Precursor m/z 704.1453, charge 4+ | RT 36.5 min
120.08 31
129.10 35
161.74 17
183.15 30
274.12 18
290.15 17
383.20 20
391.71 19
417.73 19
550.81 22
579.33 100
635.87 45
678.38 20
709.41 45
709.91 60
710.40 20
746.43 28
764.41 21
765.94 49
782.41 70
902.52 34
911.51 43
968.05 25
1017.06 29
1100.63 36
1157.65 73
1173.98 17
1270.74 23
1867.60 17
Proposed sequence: AGIKNPNSPIGSFLFLGPTGVGKTELAK 90%
Molecular formula: C129H209N33O37
Theoretical neutral mass: 2812.5487 Da
Explained intensity: 79%
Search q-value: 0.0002
Protein match: Chaperone protein ClpB (clpB, A0A4P9C3N4)
Location: 597-624
Taxon: Eubacterium maltosivorans
Fragment ions: {"746.43": "y7", "902.52": "y9", "1100.63": "y11", "550.81": "y11++", "1157.65": "y12", "579.33": "y12++", "1270.74": "y13", "635.87": "y13++", "709.41": "y14++", "765.94": "y15++", "911.51": "y18++", "968.05": "y19++", "782.41": "b8", "391.71": "b8++", "129.10": "y1-H2O", "764.41": "b8-H2O", "383.20": "b8-NH3++", "120.08": "imm. F", "709.91": "y14++ isotope"}

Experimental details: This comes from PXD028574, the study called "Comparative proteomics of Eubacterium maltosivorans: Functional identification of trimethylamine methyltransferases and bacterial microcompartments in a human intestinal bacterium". Source organism: Eubacterium maltosivorans. Proteins were digested with trypsin. These are HCD spectra acquired on Orbitrap Exploris 480.